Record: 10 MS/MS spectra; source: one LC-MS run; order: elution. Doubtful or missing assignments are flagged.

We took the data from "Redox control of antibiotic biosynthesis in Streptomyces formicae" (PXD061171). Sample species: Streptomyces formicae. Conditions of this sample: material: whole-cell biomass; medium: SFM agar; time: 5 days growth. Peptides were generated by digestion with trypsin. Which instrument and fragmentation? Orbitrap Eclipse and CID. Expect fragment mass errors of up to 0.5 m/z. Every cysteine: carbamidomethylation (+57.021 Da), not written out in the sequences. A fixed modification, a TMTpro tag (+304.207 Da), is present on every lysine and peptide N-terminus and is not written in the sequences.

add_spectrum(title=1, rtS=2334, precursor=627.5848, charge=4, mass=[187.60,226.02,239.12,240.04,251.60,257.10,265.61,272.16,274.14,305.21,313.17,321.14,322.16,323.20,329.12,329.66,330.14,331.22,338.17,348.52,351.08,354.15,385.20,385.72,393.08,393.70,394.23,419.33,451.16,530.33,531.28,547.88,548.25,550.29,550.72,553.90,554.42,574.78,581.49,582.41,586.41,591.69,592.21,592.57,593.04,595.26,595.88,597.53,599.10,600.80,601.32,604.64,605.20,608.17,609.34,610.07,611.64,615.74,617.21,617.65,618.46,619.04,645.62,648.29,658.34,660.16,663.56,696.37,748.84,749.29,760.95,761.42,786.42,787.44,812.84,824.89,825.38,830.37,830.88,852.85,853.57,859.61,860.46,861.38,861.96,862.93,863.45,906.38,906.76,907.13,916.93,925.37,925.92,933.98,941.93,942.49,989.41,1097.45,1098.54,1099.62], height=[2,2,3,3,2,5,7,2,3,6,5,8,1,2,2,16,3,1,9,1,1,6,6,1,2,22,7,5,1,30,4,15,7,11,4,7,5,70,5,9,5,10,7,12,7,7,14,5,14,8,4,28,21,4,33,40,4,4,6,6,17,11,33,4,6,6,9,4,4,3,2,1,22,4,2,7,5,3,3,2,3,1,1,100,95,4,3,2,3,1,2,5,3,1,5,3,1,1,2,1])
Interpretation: no reliable match

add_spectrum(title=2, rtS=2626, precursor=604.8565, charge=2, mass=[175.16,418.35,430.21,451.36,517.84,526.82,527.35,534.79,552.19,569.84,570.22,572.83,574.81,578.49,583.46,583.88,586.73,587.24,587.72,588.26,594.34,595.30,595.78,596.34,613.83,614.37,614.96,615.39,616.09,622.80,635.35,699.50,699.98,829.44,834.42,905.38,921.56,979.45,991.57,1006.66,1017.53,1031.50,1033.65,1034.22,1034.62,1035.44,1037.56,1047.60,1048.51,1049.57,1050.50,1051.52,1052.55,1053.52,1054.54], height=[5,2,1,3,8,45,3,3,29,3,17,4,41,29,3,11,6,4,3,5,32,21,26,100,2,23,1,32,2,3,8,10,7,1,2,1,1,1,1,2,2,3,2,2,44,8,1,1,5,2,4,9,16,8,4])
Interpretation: unidentified

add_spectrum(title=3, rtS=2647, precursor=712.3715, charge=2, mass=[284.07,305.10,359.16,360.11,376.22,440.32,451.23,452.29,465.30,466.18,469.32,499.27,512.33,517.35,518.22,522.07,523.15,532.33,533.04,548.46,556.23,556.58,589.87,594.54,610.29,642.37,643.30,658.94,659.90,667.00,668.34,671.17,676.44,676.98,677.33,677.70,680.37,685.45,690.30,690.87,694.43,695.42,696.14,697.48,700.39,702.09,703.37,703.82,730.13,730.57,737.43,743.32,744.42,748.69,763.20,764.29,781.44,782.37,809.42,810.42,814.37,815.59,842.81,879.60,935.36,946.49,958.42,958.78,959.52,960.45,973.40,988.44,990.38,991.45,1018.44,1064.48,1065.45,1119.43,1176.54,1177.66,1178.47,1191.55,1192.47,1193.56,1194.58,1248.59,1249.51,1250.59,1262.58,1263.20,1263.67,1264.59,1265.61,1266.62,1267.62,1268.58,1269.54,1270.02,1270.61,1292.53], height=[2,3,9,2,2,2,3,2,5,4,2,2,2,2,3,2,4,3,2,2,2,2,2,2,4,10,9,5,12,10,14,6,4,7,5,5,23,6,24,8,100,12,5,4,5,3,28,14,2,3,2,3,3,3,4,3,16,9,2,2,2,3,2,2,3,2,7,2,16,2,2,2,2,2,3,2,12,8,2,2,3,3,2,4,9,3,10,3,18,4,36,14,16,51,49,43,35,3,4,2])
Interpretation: no peptide assigned

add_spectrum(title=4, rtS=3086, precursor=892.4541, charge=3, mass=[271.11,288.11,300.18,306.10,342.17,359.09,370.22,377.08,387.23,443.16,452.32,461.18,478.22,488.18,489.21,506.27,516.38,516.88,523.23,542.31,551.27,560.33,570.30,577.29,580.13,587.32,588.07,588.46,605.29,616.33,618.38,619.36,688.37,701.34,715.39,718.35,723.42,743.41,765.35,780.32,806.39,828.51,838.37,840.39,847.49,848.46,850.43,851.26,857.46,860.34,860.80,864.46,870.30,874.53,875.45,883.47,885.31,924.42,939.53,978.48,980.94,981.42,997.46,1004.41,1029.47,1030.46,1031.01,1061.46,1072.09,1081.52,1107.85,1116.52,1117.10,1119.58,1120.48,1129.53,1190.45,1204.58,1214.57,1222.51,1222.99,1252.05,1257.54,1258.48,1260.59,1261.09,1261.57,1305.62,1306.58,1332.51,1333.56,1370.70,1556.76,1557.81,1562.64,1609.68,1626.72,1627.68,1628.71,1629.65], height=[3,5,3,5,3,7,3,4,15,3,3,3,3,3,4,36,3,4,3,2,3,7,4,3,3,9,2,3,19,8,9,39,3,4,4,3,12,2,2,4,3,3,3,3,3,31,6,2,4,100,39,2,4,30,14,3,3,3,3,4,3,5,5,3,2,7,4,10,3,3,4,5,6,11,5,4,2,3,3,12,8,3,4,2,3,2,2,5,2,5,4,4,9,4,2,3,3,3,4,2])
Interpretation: no reliable match

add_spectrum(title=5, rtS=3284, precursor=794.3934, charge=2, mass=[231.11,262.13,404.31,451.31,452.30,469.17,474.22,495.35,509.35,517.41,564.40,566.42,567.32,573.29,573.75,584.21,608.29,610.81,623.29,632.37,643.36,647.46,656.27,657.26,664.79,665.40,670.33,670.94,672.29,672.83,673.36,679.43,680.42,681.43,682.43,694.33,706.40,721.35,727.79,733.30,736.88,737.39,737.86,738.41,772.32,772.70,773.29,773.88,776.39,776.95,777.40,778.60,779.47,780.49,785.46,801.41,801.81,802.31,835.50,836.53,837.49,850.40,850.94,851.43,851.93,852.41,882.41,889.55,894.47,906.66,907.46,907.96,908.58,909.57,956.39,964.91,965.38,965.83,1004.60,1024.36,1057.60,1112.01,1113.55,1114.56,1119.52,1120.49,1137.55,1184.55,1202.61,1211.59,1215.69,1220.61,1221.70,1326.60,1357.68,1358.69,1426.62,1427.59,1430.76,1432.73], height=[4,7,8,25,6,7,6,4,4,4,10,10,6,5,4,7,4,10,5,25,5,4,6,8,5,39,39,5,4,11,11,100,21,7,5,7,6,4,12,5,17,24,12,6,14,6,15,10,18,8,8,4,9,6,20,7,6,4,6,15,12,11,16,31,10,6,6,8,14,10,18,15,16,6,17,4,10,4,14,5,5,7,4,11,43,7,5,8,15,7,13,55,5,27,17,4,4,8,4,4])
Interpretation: unknown

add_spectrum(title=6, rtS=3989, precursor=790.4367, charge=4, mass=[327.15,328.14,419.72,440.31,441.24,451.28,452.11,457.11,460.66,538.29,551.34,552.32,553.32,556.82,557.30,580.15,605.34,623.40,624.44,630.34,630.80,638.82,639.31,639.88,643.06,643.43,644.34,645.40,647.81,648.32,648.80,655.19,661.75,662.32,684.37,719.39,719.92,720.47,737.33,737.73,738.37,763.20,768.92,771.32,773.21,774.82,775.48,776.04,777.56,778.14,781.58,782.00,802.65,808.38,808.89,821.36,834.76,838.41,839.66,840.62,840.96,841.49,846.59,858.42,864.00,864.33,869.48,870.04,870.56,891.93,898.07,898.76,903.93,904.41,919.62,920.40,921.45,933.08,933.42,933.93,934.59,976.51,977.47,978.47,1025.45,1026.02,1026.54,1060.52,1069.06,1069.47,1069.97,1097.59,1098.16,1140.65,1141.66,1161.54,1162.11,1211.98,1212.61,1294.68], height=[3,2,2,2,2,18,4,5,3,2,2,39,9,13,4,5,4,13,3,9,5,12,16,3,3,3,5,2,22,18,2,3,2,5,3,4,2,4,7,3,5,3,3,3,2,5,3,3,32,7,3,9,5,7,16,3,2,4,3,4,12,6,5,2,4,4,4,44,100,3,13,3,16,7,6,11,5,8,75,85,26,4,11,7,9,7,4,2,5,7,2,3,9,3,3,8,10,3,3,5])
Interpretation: no reliable match

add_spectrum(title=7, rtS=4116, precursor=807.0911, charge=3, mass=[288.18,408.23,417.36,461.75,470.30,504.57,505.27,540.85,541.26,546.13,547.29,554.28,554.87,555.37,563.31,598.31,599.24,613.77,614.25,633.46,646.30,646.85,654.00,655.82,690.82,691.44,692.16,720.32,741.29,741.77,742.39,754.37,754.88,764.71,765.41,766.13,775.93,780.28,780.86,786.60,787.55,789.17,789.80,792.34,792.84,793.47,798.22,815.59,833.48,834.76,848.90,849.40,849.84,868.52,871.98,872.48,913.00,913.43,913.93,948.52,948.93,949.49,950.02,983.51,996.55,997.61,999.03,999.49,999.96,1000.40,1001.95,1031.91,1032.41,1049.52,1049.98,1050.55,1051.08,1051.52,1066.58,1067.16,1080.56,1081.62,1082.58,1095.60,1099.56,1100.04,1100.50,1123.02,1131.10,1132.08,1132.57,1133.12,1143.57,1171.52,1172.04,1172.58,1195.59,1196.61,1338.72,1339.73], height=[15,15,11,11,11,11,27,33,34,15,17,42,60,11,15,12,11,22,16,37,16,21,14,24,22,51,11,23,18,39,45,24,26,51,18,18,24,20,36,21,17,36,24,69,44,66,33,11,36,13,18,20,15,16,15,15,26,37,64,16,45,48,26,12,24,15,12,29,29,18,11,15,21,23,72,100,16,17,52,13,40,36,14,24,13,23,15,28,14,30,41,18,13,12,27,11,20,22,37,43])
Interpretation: not identified

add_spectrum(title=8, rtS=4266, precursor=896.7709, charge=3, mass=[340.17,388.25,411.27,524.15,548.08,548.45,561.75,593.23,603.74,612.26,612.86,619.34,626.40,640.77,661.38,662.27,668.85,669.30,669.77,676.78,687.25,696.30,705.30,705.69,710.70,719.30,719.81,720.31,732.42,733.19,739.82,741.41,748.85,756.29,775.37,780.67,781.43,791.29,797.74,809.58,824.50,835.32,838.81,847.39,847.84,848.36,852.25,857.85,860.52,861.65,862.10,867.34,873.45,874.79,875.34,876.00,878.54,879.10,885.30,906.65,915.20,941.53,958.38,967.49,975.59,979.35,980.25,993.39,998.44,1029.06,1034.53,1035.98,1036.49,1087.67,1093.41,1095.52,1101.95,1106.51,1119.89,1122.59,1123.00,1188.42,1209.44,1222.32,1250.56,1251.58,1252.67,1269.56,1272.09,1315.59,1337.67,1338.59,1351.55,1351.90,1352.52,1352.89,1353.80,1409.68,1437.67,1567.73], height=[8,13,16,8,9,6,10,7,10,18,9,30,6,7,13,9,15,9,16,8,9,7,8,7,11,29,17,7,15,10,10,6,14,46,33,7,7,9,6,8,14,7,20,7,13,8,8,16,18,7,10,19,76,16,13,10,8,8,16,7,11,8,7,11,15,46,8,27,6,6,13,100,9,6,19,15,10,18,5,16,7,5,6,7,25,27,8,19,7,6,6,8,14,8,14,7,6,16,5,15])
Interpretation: not identified

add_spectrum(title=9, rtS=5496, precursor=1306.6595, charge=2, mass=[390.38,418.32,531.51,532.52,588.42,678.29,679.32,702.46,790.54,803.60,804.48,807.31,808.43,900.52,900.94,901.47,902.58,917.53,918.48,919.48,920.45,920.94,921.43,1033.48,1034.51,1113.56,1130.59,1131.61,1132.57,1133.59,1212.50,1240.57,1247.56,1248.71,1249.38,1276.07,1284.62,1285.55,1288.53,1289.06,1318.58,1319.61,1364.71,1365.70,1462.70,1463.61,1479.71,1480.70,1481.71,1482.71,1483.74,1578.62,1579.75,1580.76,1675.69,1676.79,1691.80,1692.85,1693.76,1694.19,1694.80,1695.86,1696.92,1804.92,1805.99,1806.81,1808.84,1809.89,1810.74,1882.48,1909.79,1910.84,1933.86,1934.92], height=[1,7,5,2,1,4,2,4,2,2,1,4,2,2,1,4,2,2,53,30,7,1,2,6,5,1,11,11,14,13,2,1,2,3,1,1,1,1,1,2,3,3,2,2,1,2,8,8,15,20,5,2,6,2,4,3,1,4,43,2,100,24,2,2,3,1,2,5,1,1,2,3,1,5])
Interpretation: not identified

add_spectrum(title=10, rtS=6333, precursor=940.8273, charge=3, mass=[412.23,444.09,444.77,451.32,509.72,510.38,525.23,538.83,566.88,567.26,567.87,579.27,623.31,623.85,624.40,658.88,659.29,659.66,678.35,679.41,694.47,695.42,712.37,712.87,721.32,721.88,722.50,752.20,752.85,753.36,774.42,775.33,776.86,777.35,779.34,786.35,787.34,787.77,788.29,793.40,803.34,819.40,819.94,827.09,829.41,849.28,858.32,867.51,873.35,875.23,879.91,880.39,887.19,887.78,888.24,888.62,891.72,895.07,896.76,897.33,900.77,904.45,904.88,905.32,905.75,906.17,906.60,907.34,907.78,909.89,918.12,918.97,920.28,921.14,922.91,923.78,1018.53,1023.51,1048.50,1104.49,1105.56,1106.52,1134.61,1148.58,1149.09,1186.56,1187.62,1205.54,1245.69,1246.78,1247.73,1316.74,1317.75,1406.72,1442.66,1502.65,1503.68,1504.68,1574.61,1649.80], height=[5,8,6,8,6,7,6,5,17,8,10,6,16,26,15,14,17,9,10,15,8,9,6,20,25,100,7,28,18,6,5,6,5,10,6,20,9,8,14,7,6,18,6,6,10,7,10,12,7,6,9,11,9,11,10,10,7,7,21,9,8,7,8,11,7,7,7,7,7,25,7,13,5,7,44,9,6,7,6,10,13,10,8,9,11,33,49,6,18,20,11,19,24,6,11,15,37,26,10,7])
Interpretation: unassigned